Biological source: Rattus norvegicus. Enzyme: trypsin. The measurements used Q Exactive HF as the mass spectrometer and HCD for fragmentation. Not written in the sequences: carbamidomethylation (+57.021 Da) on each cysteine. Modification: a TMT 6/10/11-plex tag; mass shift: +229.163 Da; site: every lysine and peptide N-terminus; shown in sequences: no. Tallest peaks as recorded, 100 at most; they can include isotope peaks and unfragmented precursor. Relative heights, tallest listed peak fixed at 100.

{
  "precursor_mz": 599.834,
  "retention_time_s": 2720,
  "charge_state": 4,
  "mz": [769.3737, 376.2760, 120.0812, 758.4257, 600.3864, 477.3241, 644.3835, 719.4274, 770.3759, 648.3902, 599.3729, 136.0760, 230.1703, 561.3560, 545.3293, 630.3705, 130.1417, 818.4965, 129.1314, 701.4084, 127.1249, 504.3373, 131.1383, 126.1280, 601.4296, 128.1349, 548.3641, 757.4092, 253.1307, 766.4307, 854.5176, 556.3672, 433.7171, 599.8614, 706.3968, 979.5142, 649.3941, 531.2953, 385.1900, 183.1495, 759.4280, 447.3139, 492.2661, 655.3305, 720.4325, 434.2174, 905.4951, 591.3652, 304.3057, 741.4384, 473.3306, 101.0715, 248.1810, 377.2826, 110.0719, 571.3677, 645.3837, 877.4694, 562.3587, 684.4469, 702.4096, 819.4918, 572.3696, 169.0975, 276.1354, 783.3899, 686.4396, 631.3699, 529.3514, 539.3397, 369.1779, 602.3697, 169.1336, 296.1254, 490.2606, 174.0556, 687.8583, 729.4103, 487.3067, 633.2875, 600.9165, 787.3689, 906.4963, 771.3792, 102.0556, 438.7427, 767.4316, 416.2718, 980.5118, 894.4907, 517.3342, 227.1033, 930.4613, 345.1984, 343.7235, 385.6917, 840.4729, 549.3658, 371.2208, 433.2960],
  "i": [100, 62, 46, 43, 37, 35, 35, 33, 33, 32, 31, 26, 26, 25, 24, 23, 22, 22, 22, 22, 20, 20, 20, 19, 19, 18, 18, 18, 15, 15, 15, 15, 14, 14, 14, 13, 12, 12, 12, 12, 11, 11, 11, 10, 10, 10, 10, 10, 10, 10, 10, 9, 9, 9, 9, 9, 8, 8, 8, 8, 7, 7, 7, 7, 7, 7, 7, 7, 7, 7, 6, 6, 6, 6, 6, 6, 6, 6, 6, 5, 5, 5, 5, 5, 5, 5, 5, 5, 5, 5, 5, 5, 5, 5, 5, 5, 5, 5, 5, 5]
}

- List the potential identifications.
  SVIDPIPAPVGDSNVDSGAK
Match probability: 99%

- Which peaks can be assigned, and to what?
  126.13,reporter
127.12,reporter
128.13,reporter
129.13,reporter
130.14,reporter
131.14,reporter
230.17,whole tag
376.28,y1
377.28,y1 M+1
416.27,b2
447.31,y2
487.31,y3-NH3
504.34,y3
529.35,b3
591.37,y4
644.38,b4
645.38,b4 M+1
687.86,y12 2+
706.40,y5
741.44,b5
854.52,b6
Looks chimeric with: DFYNPLVASGQK [z=3] - b2 492.27, y3 561.36, y4 648.39, b3 655.33, y5 719.43, b4 769.37, y6 818.50, b6 979.51